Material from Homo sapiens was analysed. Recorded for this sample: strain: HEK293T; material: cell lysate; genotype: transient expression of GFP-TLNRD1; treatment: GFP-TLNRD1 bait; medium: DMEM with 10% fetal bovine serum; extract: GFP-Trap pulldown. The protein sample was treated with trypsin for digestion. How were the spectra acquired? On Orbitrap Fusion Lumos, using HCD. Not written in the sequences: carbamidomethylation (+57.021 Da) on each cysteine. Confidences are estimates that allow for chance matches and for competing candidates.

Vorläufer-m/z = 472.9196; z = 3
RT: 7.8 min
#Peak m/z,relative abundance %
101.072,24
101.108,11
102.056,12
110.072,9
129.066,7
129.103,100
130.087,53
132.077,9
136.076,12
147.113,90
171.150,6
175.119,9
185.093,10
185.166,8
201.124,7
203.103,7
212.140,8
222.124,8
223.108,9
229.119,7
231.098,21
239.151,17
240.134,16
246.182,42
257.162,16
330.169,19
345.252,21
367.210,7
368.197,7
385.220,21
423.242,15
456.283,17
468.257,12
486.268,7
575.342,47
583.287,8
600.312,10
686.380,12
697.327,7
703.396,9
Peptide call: KQQTNNQTEVVK
ID confidence: high
PTMs: none
Chemical formula: C58H101N19O22
Theoretical neutral mass: 1415.7369 Da
Precursor mass error: +0.1 ppm
Share of listed intensity explained: 85%
Bond coverage: 9 of 11
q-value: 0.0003
Protein match: DBIRD complex subunit ZNF326 (ZNF326, Q5BKZ1)
Residues whose order the peaks leave open: K1-Q2, T8-E9
Labelled peaks: y1-H2O 129.103, y1 147.113, y1-NH3 130.087, y5 575.342, y2 246.182, immonium Q 101.072, internal TE 231.098, b3 385.220, y3 345.252, internal TEV 330.169, b2-H2O 239.151, y4-H2O 456.283, b2 257.162, b2-NH3 240.134, y6-NH3 686.380, b4-H2O 468.257, immonium E 102.056, a1 101.108, b5 600.312, y6 703.396, b5-NH3 583.287, b3-NH3 368.197, internal EV 229.119, b4 486.268, internal TE-CO 203.103, b6-NH3 697.327, internal EV-CO 201.124, b3-H2O 367.210